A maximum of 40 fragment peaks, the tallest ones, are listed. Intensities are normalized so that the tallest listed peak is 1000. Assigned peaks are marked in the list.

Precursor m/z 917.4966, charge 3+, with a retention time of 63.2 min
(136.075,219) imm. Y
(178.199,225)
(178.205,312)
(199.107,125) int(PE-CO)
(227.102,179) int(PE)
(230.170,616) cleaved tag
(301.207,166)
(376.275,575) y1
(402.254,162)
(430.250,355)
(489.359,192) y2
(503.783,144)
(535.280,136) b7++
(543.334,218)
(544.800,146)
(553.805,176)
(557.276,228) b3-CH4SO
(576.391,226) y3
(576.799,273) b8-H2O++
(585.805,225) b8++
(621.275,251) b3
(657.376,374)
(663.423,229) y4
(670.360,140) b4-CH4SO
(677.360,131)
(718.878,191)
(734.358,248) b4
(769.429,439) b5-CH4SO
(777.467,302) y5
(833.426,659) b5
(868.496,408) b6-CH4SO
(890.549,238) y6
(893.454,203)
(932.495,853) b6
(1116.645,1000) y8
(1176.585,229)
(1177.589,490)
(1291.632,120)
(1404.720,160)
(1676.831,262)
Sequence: [+229.1629]-EM[+15.9949]DIVVHTLSTYPELNSSIK[+229.1629] (near certain)
Mods: a TMT 6/10/11-plex tag on the N-terminus, oxidation on M2 and a TMT 6/10/11-plex tag on K20 | Elemental formula: C116[13C]8H202N26[15N]2O39S | Calculated mass: 2749.4614 Da | Matched intensity: 66% | Bonds covered: 13 of 19 | Protein match: Vacuolar protein sorting-associated protein 26B (Vps26b, Q8C0E2) | Organism: Mus musculus | Measured neutral mass: 2749.468 Da | Residues the ladder does not order: E1-D3, L9-Y12, P13-E14

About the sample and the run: The sample comes from Mus musculus. The sample: run type: fraction series; material: liver; genotype: Hlcs floxed; time: 24 h fasted; tmt mix: eGFP-injected control and iCre-injected Hlcs liver knockout; fraction: 3. Digestion of the proteins employed trypsin. Instrument: Orbitrap Fusion Lumos; fragmentation: HCD.